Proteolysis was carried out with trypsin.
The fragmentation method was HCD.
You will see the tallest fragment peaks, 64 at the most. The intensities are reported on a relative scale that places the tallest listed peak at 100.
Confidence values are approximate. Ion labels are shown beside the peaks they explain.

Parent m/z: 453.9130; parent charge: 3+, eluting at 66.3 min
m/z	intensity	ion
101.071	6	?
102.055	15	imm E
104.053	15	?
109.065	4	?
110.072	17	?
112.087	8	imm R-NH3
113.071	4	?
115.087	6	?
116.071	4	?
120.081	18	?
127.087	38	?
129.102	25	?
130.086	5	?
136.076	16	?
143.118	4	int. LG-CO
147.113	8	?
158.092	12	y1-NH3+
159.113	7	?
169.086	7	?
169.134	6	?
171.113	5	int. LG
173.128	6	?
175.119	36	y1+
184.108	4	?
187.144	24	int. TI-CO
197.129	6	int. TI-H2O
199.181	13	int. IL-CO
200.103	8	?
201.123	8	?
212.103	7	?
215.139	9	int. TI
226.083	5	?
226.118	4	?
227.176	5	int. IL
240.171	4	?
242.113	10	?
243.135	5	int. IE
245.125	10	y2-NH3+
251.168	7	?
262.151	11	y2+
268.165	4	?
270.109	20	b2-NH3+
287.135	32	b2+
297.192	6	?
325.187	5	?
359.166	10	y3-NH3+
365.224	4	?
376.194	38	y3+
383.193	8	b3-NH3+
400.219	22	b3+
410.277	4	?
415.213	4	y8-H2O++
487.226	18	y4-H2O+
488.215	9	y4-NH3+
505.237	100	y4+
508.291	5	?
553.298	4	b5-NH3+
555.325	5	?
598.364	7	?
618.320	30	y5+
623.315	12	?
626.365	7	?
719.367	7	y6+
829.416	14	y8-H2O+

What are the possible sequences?
#1 (carb)-DKILGATIENSR 99%

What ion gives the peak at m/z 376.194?
m/z: 376.194 | Ion: y3+ | Description: the last 3 residues (NSR), charge 1+

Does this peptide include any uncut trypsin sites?
Missed cleavages: 1; C-terminal to K2.

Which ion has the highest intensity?
It is y4+ at m/z 505.237: the last 4 residues (ENSR), charge 1+.

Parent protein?
Keratin, type I cytoskeletal 19 (KRT19, P08727), residues 139 to 150.